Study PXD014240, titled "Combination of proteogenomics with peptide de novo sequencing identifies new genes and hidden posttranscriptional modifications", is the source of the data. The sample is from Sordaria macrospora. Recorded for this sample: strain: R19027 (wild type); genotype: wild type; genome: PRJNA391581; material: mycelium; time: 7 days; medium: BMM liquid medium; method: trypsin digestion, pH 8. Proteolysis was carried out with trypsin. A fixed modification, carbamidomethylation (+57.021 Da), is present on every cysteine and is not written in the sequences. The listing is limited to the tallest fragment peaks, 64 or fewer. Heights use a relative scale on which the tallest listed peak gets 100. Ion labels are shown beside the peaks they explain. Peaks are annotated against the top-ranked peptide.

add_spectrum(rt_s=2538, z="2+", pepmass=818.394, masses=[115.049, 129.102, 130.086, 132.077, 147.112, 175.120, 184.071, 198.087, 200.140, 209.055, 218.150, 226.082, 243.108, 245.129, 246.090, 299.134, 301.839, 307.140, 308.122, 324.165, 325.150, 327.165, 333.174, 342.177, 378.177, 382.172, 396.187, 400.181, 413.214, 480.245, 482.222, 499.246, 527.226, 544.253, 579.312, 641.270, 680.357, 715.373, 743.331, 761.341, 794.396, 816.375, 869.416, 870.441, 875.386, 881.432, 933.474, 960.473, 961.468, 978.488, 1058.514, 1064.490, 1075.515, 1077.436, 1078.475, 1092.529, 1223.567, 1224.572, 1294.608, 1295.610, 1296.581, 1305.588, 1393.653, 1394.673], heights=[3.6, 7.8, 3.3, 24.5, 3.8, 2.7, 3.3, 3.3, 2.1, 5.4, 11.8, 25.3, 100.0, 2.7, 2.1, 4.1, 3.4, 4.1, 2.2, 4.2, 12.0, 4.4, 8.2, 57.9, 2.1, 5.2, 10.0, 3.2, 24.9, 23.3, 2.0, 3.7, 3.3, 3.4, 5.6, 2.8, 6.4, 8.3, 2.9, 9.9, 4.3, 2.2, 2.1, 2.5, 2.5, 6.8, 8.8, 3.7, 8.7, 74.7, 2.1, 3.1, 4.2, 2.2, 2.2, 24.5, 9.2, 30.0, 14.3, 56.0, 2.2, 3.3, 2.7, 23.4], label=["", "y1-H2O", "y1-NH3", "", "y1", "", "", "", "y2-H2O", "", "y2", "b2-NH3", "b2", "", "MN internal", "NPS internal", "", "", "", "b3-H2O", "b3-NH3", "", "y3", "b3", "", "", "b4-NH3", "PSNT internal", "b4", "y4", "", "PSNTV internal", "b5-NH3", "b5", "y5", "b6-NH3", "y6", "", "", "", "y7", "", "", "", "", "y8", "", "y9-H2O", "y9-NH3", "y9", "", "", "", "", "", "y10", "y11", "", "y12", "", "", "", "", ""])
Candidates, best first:
* NQVAMNPSNTVFDAK (secure, 99%)
Modified residues: none; Formula: C69H110N20O24S; Theoretical neutral mass: 1634.7723 Da; Matched intensity: 66%; Bond coverage: 13 of 14; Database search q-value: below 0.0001; Measured neutral mass: 1634.773 Da; Residues whose order the peaks leave open: N1-Q2